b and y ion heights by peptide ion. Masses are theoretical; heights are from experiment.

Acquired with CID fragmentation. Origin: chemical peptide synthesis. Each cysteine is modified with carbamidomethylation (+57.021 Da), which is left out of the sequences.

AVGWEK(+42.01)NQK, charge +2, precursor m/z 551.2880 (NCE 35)
171.113,80[b2] 228.134,40[b3] 275.171,30[y2]
389.214,230[y3] 414.214,190[b4] 437.725,160[y6(2+)]
466.235,1000[y7(2+)] 515.769,170[y8(2+)] 543.256,180[b5]
559.320,260[y4] 688.362,750[y5] 713.362,160[b6]
827.405,40[b7] 874.442,120[y6] 931.463,950[y7]
955.463,90[b8]

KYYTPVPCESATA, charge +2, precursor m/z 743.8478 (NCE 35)
455.229,110[b3] 478.214,10[y5] 556.277,170[b4]
613.282,20[b10(2+)] 638.245,10[y6] 648.800,80[b11(2+)]
653.329,10[b5] 699.324,430[b12(2+)] 735.298,1000[y7]
752.398,520[b6] 849.451,20[b7] 931.419,250[y9]
1009.481,10[b8] 1032.467,160[y10] 1138.524,60[b9]
1225.556,20[b10] 1296.593,100[b11]

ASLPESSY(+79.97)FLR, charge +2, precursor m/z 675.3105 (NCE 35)
435.271,10[y3] 498.256,10[b5] 539.734,1000[y8(2+)]
596.276,190[y9(2+)] 765.333,30[y5] 852.365,50[y6]
981.408,10[y7] 1078.460,170[y8]

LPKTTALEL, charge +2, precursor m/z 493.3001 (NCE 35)
211.144,40[b2] 261.145,100[y2] 339.239,50[b3]
363.231,70[b7(2+)] 374.229,30[y3] 427.753,1000[b8(2+)]
436.758,550[y8(2+)] 440.287,30[b4] 445.266,20[y4]
541.334,40[b5] 612.372,140[b6] 647.361,30[y6]
725.456,580[b7] 775.456,120[y7] 854.498,370[b8]
872.509,130[y8]

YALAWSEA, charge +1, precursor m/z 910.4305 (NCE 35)
306.130,20[y3] 348.192,50[b3] 419.229,90[b4]
492.209,430[y4] 563.246,110[y5] 605.308,640[b5]
676.330,170[y6] 692.340,290[b6] 821.383,1000[b7]

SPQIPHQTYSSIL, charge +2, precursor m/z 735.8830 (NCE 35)
245.186,70[y2] 313.151,100[b3] 332.218,30[y3]
419.250,40[y4] 426.235,400[b4] 474.743,10[y8(2+)]
526.762,160[b9(2+)] 570.278,130[b10(2+)] 582.313,50[y5]
613.794,730[b11(2+)] 643.841,200[y11(2+)] 660.346,60[b6]
670.336,1000[b12(2+)] 683.361,100[y6] 692.367,120[y12(2+)]
788.405,120[b7] 811.420,20[y7] 889.453,120[b8]
948.479,30[y8] 1045.531,790[y9] 1052.516,230[b9]
1139.548,80[b10] 1158.615,150[y10] 1226.580,250[b11]
1286.674,30[y11] 1339.664,10[b12]

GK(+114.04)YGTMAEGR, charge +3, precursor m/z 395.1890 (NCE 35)
175.119,20[y1] 181.095,20[y3(2+)] 216.614,230[y4(2+)]
232.140,270[y2] 282.134,290[y5(2+)] 300.167,110[b2]
311.153,90[b5(2+)] 332.658,40[y6(2+)] 361.183,570[y3]
376.673,590[b6(2+)] 412.192,240[b7(2+)] 432.220,1000[y4]
442.700,130[y8(2+)] 463.230,40[b3] 476.713,140[b8(2+)]
520.251,30[b4] 563.261,120[y5] 563.769,30[y9(2+)]
621.299,140[b5] 752.340,80[b6]

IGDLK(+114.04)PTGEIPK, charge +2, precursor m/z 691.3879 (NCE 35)
244.166,80[y2] 286.140,60[b3] 357.250,40[y3]
371.211,50[y7(2+)] 399.224,30[b4] 492.280,60[y8(2+)]
543.314,30[y5] 548.822,100[y9(2+)] 606.335,50[y10(2+)]
634.846,130[y11(2+)] 641.362,570[b5] 644.361,20[y6]
738.414,10[b6] 741.414,1000[y7] 839.462,20[b7]
983.552,150[y8] 1025.526,40[b9] 1138.610,170[b10]